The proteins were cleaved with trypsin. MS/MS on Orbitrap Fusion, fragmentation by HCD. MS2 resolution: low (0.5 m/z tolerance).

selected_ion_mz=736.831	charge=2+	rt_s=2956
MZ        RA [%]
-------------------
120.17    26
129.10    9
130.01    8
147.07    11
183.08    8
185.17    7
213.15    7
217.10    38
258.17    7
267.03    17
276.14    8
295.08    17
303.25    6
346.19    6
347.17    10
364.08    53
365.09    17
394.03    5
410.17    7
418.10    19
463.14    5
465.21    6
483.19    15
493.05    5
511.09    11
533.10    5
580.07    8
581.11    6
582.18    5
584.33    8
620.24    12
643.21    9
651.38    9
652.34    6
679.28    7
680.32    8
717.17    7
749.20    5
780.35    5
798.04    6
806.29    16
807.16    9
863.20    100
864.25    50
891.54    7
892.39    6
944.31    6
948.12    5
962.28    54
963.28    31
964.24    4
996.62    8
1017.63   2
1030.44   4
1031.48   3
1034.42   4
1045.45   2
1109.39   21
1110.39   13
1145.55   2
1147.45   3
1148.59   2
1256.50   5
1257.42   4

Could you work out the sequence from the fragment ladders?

The 2+ precursor ion, m/z 736.831, has neutral mass 1471.647 Da.

y series, read from the C-terminus, starting from water plus a proton (19.018):
y1 147.07: +128.05 = K/Q
y2 276.14: +129.07 = E
y3 347.17: +71.03 = A
y4 418.10: +70.93 = A
y5 533.10: +115.00 = D
y6 620.24: +87.14 = S
y7 749.20: +128.96 = E
y8 806.29: +57.09 = G
y9 863.20: +56.91 = G
y10 962.28: +99.08 = V
y11 1109.39: +147.11 = F
y12 1256.50: +147.11 = F
Subtract the last y ion from the whole peptide (MH+): 216.15 = maybe C + L/I, or D + T, or E + S; order not shown

The b series is read from the N-terminus and starts from a proton (1.007):
b2 217.10: +216.09 = maybe C + L/I, or D + T, or E + S; order not shown
b3 364.08: +146.98 = F
b4 511.09: +147.01 = F

These singly charged ions give only part of the sequence: <gap 216.09>FFVGGESDAAE(K/Q).

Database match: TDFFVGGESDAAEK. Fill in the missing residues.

216.09: TD, 216.075 by calculation
Its calculated mass is 1471.647 Da, and the precursor gives 1471.647.

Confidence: confident, 99%
Labelled peaks: 863.20: y9, 962.28: y10, 364.08: b3, 864.25: y9 M+1, 217.10: b2, 963.28: y10 M+1, 120.17: immonium F, 1109.39: y11, 418.10: y4, 365.09: b3 M+1, 806.29: y8, 483.19: a4, 1110.39: y11 M+1, 620.24: y6, 511.09: b4, 147.07: y1, 347.17: y3, 129.10: y1-H2O, 807.16: y8 M+1, 276.14: y2, 258.17: y2-H2O, 346.19: b3-H2O, 944.31: y10-H2O, 1256.50: y12, 533.10: y5, 493.05: b4-H2O, 749.20: y7, 1257.42: y12 M+1